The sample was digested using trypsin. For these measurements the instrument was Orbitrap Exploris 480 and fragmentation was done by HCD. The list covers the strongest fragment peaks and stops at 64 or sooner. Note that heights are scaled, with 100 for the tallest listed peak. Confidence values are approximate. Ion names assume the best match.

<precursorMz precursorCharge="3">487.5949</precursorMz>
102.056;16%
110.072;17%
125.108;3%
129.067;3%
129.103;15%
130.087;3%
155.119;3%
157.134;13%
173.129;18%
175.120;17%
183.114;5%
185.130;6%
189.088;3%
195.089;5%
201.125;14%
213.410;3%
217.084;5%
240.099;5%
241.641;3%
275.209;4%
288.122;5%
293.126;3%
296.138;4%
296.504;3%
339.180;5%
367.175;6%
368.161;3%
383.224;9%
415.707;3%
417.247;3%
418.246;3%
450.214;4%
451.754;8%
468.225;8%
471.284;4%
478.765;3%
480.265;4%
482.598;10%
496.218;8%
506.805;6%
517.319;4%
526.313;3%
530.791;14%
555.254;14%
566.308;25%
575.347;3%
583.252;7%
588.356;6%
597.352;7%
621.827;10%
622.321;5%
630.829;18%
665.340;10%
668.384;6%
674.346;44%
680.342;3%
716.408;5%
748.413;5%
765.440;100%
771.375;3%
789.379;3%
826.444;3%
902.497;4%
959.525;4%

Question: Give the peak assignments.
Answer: 102.06 -> imm. E | 110.07 -> imm. H | 173.13 -> a2+ | 175.12 -> y1+ | 183.11 -> b2-H2O+ | 189.09 -> int. SE-CO | 195.09 -> int. GH | 201.13 -> b2+ | 217.08 -> int. SE | 288.12 -> int. SEA | 296.14 -> int. TGH | 367.18 -> int. ATGH | 383.22 -> y7++ | 451.75 -> y8++ | 480.27 -> y9++ | 526.31 -> y4+ | 530.79 -> y10++ | 566.31 -> y11++ | 597.35 -> y5+ | 621.83 -> y12-H2O++ | 622.32 -> y12-NH3++ | 630.83 -> y12++ | 665.34 -> y13-H2O++ | 668.38 -> y6+ | 674.35 -> y13++ | 748.41 -> y7-NH3+ | 765.44 -> y7+ | 902.50 -> y8+ | 959.53 -> y9+

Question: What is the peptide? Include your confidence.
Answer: LSEATGHPAATLHR - confident